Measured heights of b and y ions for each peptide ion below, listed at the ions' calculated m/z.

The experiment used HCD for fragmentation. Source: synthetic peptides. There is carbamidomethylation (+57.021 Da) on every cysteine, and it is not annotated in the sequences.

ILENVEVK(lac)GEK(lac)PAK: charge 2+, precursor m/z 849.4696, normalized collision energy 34
#1 147.11   22 = y(1)
#2 218.15   14 = y(2)
#3 227.18   59 = b(2)
#4 315.20   100 = y(3)
#5 356.22   13 = b(3)
#6 451.25   3 = y(7)(2+)
#7 470.26   15 = b(4)
#8 500.79   3 = y(8)(2+)
#9 515.32   44 = y(4)
#10 569.33   15 = b(5)
#11 644.36   9 = y(5)
#12 698.37   5 = b(6)
#13 701.38   70 = y(6)
#14 901.50   69 = y(7)
#15 1000.57   47 = y(8)
#16 1129.61   77 = y(9)
#17 1228.68   18 = y(10)
#18 1342.72   23 = y(11)
#19 1471.76   17 = y(12)

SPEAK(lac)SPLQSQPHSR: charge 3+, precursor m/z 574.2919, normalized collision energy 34
#1 175.12   11 = y(1)
#2 185.09   23 = b(2)
#3 200.11   2 = y(3)(2+)
#4 248.63   12 = y(4)(2+)
#5 262.15   10 = y(2)
#6 293.15   3 = b(5)(2+)
#7 314.13   18 = b(3)
#8 336.66   4 = b(6)(2+)
#9 356.18   2 = y(6)(2+)
#10 385.17   7 = b(4)
#11 385.19   6 = b(7)(2+)
#12 399.21   7 = y(3)
#13 420.21   3 = y(7)(2+)
#14 441.73   2 = b(8)(2+)
#15 476.75   3 = y(8)(2+)
#16 496.26   100 = y(4)
#17 505.76   1 = b(9)(2+)
#18 525.28   15 = y(9)(2+)
#19 549.28   2 = b(10)(2+)
#20 568.79   10 = y(10)(2+)
#21 585.29   22 = b(5)
#22 624.32   12 = y(5)
#23 668.85   2 = y(11)(2+)
#24 672.32   29 = b(6)
#25 704.37   1 = y(12)(2+)
#26 711.35   61 = y(6)
#27 768.89   1 = y(13)(2+)
#28 769.37   4 = b(7)
#29 839.41   43 = y(7)
#30 882.46   9 = b(8)
#31 952.50   9 = y(8)
#32 1010.52   2 = b(9)
#33 1049.55   26 = y(9)
#34 1136.58   13 = y(10)
#35 1336.70   1 = y(11)

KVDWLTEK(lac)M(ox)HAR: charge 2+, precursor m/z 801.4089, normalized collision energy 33
#1 175.12   33 = y(1)
#2 228.17   15 = b(2)
#3 246.16   14 = y(2)
#4 343.20   55 = b(3)
#5 383.21   24 = y(3)
#6 529.28   8 = b(4)
#7 530.25   11 = y(4)
#8 630.31   6 = y(9)(2+)
#9 642.36   21 = b(5)
#10 687.83   13 = y(10)(2+)
#11 730.37   19 = y(5)
#12 737.36   8 = y(11)(2+)
#13 859.41   18 = y(6)
#14 960.46   100 = y(7)
#15 1073.54   51 = y(8)
#16 1259.62   32 = y(9)
#17 1356.66   8 = b(10)
#18 1374.65   36 = y(10)
#19 1473.72   12 = y(11)

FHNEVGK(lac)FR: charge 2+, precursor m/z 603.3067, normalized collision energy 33
#1 175.12   10 = y(1)
#2 285.13   58 = b(2)
#3 322.19   3 = y(2)
#4 399.18   8 = b(3)
#5 461.24   1 = y(7)(2+)
#6 522.30   1 = y(3)
#7 528.22   5 = b(4)
#8 529.77   34 = y(8)(2+)
#9 579.32   18 = y(4)
#10 627.29   2 = b(5)
#11 678.39   18 = y(5)
#12 807.44   22 = y(6)
#13 884.43   1 = b(7)
#14 921.48   100 = y(7)
#15 1058.54   2 = y(8)

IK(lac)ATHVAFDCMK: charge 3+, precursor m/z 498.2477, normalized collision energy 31
#1 147.11   87 = y(1)
#2 219.60   1 = y(3)(2+)
#3 243.65   2 = b(4)(2+)
#4 278.15   36 = y(2)
#5 312.18   100 = b(5)(2+)
#6 314.21   42 = b(2)
#7 361.71   17 = b(6)(2+)
#8 385.24   15 = b(3)
#9 397.23   16 = b(7)(2+)
#10 438.18   1 = y(3)
#11 486.29   30 = b(4)
#12 528.28   8 = b(9)(2+)
#13 554.75   1 = y(9)(2+)
#14 623.35   72 = b(5)
#15 722.42   3 = b(6)
#16 771.32   5 = y(6)
#17 793.46   5 = b(7)
#18 940.53   1 = b(8)
#19 1055.55   4 = b(9)

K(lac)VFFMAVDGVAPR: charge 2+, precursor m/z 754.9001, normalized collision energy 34
#1 175.12   100 = y(1)
#2 272.17   39 = y(2)
#3 300.19   40 = b(2)
#4 447.26   19 = b(3)
#5 499.30   52 = y(5)
#6 614.33   17 = y(6)
#7 713.39   19 = y(7)
#8 784.43   17 = y(8)
#9 915.47   31 = y(9)
#10 1062.54   31 = y(10)
#11 1209.61   62 = y(11)

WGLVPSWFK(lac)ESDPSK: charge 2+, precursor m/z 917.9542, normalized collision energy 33
#1 147.11   4 = y(1)
#2 234.14   3 = y(2)
#3 244.11   100 = b(2)
#4 331.20   25 = y(3)
#5 357.19   70 = b(3)
#6 446.22   2 = y(4)
#7 456.26   5 = b(4)
#8 505.25   1 = y(8)(2+)
#9 533.26   7 = y(5)
#10 662.30   8 = y(6)
#11 690.33   6 = y(11)(2+)
#12 801.39   1 = b(13)(2+)
#13 862.42   11 = y(7)
#14 1009.48   11 = y(8)
#15 1195.56   7 = y(9)
#16 1282.59   7 = y(10)
#17 1379.65   69 = y(11)
#18 1478.72   4 = y(12)